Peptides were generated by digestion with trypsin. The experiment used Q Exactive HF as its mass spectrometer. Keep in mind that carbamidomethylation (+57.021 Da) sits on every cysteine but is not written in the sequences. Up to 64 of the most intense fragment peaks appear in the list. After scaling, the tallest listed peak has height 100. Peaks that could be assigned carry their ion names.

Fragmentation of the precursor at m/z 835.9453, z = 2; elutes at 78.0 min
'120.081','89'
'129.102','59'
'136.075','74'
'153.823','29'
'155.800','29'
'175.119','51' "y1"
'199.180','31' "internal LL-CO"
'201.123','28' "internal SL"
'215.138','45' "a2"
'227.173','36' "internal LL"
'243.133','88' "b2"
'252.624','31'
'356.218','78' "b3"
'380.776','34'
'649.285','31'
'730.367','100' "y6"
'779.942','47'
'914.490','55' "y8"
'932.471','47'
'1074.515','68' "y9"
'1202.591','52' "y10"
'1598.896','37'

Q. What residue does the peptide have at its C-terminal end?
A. Arginine, R.

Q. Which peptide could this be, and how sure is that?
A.
1. ELLIQCALPSLEER (confident)

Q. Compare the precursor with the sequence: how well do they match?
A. m/z calculated: 835.9427. Resulting error: +3.1 ppm.

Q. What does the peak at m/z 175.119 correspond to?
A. At m/z 175.119: y1, corresponding to the last residue (R), charge 1+.

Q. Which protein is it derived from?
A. Uncharacterized protein (ASPBRDRAFT_341015, A0A1L9U753), residues 1016 to 1029.